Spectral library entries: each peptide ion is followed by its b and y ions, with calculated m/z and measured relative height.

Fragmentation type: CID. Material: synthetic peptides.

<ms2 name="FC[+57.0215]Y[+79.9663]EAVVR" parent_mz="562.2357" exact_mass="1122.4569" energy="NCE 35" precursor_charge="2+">
<mz_array>816.365 488.702 308.106 274.187 573.336 444.293 373.256 551.136 850.284 976.396 680.179 751.216 949.353 175.119</mz_array>
<intensity_array>100 51 19 18 18 14 13 9 9 8 7 7 6 5</intensity_array>
<annotation>"y6" "y7^2" "b2" "y2" "y5" "y4" "y3" "b3" "b6" "y7" "b4" "b5" "b7" "y1"</annotation>
</ms2>

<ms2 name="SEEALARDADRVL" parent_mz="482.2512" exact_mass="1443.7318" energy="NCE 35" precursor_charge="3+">
<mz_array>614.836 550.315 217.082 514.796 458.254 379.196 688.362 346.124 417.162 422.735 502.298 679.357 436.709 472.228 530.246 657.326</mz_array>
<intensity_array>100 14 10 9 7 3 3 2 2 2 2 2 1 1 1 1</intensity_array>
<annotation>"y11^2" "y10^2" "b2" "y9^2" "y8^2" "b7^2" "y6" "b3" "b4" "y7^2" "y4" "y12^2" "b8^2" "b9^2" "b5" "b12^2"</annotation>
</ms2>

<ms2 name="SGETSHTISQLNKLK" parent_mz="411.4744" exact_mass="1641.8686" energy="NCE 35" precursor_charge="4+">
<mz_array>519.286 457.265 500.279 145.061 502.335 522.824 685.394 423.582 394.572 274.103 300.125 388.292 472.300 591.354 615.419 130.102 147.113 308.213 375.151 415.758 514.736 634.870 348.885 372.242</mz_array>
<intensity_array>100 66 58 14 11 11 9 8 7 5 4 4 4 4 4 3 3 3 3 3 3 3 1 1</intensity_array>
<annotation>"y14^3" "y12^3" "y13^3" "b2" "y4" "y9^2" "y12^2" "y11^3" "y10^3" "b3" "b6^2" "y3" "y8^2" "y10^2" "y5" "y3^3" "y1" "y5^2" "b4" "y7^2" "b10^2" "y11^2" "y9^3" "y6^2"</annotation>
</ms2>

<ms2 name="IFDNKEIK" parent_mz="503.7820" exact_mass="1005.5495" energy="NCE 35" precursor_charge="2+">
<mz_array>747.367 746.404 447.240 260.197 261.160 893.473 860.451 631.377 373.706 618.325 376.187 389.239 147.113 259.171 316.192 490.230 517.334</mz_array>
<intensity_array>100 98 80 55 20 20 18 17 10 10 7 5 4 4 3 3 2</intensity_array>
<annotation>"b6" "y6" "y7^2" "y2" "b2" "y7" "b7" "y5" "y6^2" "b5" "b3" "y3" "y1" "y4^2" "y5^2" "b4" "y4"</annotation>
</ms2>

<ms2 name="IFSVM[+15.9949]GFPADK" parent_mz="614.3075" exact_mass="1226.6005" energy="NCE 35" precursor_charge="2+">
<mz_array>967.455 430.230 781.355 634.320 557.766 798.385 484.231 261.160 880.423 594.296 577.298 1081.502 348.192 1114.524 262.140 333.177 391.181 447.260 651.317 966.475 895.438 440.715</mz_array>
<intensity_array>100 57 47 34 23 23 18 17 15 12 10 8 6 6 5 4 4 3 3 3 2 1</intensity_array>
<annotation>"y9" "y4" "y7" "y6" "y10^2" "b7" "y9^2" "b2" "y8" "b5" "y5" "b10" "b3" "y10" "y2" "y3" "y7^2" "b4" "b6" "b9" "b8" "y8^2"</annotation>
</ms2>

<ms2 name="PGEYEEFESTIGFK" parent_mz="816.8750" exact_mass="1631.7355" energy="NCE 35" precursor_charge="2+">
<mz_array>1057.520 928.477 1186.563 781.409 652.366 1349.626 705.273 576.230 351.203 981.384 284.124 852.341 447.187 1535.690 1478.669 565.334 464.287 1068.416 1169.463 1339.569 1486.637 1282.547 294.181 739.838 768.349 464.742 529.264 593.785</mz_array>
<intensity_array>100 95 71 66 53 49 32 30 27 27 23 23 21 18 16 15 10 8 7 6 6 5 4 3 3 2 1 1</intensity_array>
<annotation>"y9" "y8" "y10" "y7" "y6" "y11" "b6" "b5" "y3" "b8" "b3" "b7" "b4" "y13" "y12" "y5" "y4" "b9" "b10" "b12" "b13" "b11" "y2" "y12^2" "y13^2" "y8^2" "y9^2" "y10^2"</annotation>
</ms2>

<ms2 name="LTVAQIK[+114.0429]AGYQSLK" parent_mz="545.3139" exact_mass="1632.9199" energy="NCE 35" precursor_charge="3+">
<mz_array>710.401 766.409 760.925 504.777 695.372 660.867 215.139 561.319 314.207 513.303 625.349 638.351 626.387 470.285 347.229 383.708 385.245 434.766 475.287 644.356</mz_array>
<intensity_array>100 29 21 16 14 12 7 6 5 5 5 5 4 3 2 2 2 2 2 1</intensity_array>
<annotation>"y12^2" "y7" "y13^2" "y8^2" "y6" "y11^2" "b2" "y9^2" "b3" "b5" "y10^2" "y5" "b6" "b8^2" "y3" "y7^2" "b4" "b7^2" "y4" "b11^2"</annotation>
</ms2>

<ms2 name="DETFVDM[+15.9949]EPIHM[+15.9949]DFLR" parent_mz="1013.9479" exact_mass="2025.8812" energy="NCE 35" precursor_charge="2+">
<mz_array>1044.530 956.434 891.913 1320.608 834.393 1435.634 983.366 841.389 660.807 947.477 435.271 697.334 767.855 1173.572 1330.562 1592.624 718.321 1193.503 550.298 592.261 707.288 1477.597 1852.777 493.193 1534.703 854.324 522.768 870.350 739.302 346.124 796.816 926.892 665.785 1739.693 1080.419</mz_array>
<intensity_array>100 61 53 46 43 43 38 31 29 29 23 23 22 22 20 19 15 14 13 13 10 9 9 7 7 6 5 5 4 3 3 3 2 2 1</intensity_array>
<annotation>"y8" "y15^2" "y14^2" "y10" "y6" "y11" "b8" "y13^2" "y10^2" "y7" "y3" "y5" "y12^2" "y9" "b11" "b13" "y11^2" "b10" "y4" "b5" "b6" "b12" "b15" "b4" "y12" "b7" "y8^2" "b14^2" "b12^2" "b3" "b13^2" "b15^2" "b11^2" "b14" "b9"</annotation>
</ms2>

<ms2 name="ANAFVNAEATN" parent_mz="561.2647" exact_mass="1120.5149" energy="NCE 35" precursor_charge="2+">
<mz_array>619.268 503.261 505.225 989.469 434.188 688.341 817.384 617.304 718.337 305.146 404.193 888.421 234.108 865.405 257.124 936.442 186.087</mz_array>
<intensity_array>100 89 47 39 33 26 25 23 21 15 11 11 8 7 6 3 2</intensity_array>
<annotation>"y6" "b5" "y5" "b10" "y4" "b7" "b8" "b6" "y7" "y3" "b4" "b9" "y2" "y8" "b3" "y9" "b2"</annotation>
</ms2>

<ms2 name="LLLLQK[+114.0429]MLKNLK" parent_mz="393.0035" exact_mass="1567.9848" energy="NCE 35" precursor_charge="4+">
<mz_array>448.279 485.974 227.175 558.832 410.585 494.802 615.419 671.916 340.259 372.890 374.240</mz_array>
<intensity_array>100 35 10 10 7 6 6 3 2 2 2</intensity_array>
<annotation>"y10^3" "y11^3" "b2" "y8^2" "y9^3" "y7^2" "y5" "y10^2" "b3" "y8^3" "y3"</annotation>
</ms2>